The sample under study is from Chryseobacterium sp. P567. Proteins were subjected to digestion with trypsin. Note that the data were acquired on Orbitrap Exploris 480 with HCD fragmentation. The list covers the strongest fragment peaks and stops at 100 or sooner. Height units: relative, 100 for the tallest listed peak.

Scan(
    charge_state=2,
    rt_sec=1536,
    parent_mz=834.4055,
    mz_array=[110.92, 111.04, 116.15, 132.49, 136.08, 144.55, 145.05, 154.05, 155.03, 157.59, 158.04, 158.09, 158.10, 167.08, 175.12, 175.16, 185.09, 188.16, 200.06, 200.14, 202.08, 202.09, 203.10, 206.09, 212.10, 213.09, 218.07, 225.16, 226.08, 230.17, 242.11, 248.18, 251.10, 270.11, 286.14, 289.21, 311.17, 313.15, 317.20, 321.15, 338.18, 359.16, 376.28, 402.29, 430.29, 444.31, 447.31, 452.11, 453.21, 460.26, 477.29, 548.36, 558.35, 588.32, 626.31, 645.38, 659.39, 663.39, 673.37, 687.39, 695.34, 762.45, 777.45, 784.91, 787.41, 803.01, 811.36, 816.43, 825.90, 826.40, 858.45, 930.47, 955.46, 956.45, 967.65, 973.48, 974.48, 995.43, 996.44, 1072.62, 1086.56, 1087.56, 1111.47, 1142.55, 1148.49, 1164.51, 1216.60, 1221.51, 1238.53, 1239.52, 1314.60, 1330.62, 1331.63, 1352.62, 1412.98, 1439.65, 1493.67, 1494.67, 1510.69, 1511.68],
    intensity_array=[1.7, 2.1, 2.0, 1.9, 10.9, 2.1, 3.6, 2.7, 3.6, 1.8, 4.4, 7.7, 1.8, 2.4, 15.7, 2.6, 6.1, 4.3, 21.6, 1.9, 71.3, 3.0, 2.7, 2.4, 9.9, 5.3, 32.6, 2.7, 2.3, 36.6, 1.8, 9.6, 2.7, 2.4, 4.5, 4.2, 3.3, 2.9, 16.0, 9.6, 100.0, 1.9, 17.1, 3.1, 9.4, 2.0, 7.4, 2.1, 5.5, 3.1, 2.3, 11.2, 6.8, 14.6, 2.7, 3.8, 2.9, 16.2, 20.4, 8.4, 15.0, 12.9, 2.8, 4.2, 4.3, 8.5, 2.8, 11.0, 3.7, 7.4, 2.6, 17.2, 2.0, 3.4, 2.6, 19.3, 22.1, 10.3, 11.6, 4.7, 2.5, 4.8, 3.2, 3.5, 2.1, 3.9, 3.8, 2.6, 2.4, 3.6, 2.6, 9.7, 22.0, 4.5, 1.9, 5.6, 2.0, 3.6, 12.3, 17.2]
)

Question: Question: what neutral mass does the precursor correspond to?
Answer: Take the m/z, subtract 1.00728, multiply what remains by 2, and you get 1666.796 Da.

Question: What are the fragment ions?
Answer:
mz,ion
175.12,y1 +R
338.18,y2 +Y
453.21,y3 +D
695.34,y5 +IE
995.43,y8 +NAD
1238.53,y10 +QD
317.20,b1 +(+229.16)-S
430.29,b2 +L
558.35,b3 +Q
673.37,b4 +D
787.41,b5 +N
858.45,b6 +A
973.48,b7 +D
1086.56,b8 +I
1330.62,b10 +ED
158.09,y1-NH3
321.15,y2-NH3
955.46,b7-H2O
956.45,b7-NH3
289.21,a1
402.29,a2
645.38,a4
825.90,precursor-NH3²⁺
136.08,imm(Y)
230.17,whole tag
974.48,b7 M+1
996.44,y8 M+1

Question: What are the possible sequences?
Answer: (+229.16)-SLQDNADIEDYR
Match confidence: 0.99

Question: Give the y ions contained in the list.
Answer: y1, y2, y3, y5, y8 and y10.